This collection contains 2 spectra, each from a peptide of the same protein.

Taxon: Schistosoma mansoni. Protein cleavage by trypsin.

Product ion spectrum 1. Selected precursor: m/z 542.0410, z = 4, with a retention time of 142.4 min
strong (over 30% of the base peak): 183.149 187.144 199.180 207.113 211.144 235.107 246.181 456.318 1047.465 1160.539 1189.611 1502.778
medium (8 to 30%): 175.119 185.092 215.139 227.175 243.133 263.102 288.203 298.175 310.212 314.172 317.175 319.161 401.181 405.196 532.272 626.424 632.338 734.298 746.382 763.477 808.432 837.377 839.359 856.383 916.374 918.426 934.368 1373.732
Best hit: AYTTLIEALC(cam)HEHGIPLVK
Certainty: 0.99
Annotation:
- 246.181: y2+
- 456.318: y4+
- 626.424: y6+
- 763.477: y7+
- 298.175: y8+++
- 1189.611: y10+
- 1373.732: y12+
- 1502.778: y13+
- 808.432: y14++
- 235.107: b2+
- 532.272: b5-H2O+
- 207.113: a2+
- 183.149: int. IP-CO
- 187.144: int. TL-CO
- 199.180: int. LI-CO
- 211.144: int. IP
- 215.139: int. TL
- 227.175: int. LI
- 243.133: int. IE
- 310.212: int. PLV
- 314.172: int. IEA

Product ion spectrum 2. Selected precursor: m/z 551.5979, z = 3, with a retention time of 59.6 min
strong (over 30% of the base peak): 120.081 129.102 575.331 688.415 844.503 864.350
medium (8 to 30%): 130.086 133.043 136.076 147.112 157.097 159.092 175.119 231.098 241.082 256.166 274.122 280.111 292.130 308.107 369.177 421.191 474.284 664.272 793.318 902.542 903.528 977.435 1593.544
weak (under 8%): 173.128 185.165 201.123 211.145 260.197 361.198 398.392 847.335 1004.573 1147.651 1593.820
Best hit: GVVLC(cam)FLAENC(cam)NEK
Certainty: 0.99
Annotation:
- 147.112: y1+
- 664.272: y5+
- 793.318: y6+
- 864.350: y7+
- 977.435: y8+
- 157.097: b2+
- 256.166: b3+
- 130.086: y1-NH3+
- 129.102: a2+
- 274.122: int. LC(cam)
- 280.111: int. C(cam)F-CO
- 308.107: int. C(cam)F
- 421.191: int. LC(cam)F
- 120.081: Imm-F
- 133.043: Imm-C(cam)

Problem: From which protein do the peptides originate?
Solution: 40S ribosomal protein S12 (G4VAJ9).

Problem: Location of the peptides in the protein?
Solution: GVVLCFLAENCNEK (40-53), AYTTLIEALCHEHGIPLVK (54-72).

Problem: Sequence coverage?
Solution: They account for 33 of the protein's 131 residues (25%).